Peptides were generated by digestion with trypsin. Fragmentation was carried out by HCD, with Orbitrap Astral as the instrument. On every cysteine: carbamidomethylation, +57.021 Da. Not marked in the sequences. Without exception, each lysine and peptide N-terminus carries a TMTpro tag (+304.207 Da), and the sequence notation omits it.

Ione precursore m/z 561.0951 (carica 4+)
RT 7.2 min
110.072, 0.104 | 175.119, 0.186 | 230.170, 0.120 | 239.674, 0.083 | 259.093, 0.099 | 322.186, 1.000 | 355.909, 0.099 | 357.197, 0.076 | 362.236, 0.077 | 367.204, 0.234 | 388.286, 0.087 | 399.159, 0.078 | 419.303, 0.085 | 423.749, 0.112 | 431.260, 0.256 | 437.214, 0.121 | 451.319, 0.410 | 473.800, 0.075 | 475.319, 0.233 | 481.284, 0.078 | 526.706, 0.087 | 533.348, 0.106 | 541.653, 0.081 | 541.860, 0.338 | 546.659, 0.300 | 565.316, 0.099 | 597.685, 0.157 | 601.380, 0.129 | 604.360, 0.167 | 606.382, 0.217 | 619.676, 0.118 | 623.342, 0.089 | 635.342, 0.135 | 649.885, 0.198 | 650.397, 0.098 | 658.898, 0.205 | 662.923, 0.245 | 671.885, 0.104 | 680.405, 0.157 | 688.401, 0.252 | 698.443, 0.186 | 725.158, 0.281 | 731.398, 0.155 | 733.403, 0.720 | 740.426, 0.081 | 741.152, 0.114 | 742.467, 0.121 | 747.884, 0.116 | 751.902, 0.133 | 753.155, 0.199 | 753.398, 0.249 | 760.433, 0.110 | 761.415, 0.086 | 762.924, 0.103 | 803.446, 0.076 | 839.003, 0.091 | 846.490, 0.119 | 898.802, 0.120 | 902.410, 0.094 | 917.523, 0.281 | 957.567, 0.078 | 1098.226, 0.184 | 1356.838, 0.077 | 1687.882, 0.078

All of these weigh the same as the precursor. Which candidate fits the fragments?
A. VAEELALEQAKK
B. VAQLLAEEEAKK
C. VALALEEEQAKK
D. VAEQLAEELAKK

A, namely VAEELALEQAKK.

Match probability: 0.99
Matched peaks:
  733.403 b4
  451.319 y1
  541.860 y4++
  917.523 b6
  662.923 y6++
  475.319 b2
  606.382 y5++
  698.443 y7++
  604.360 b3
  846.490 b5
  533.348 y4-NH3++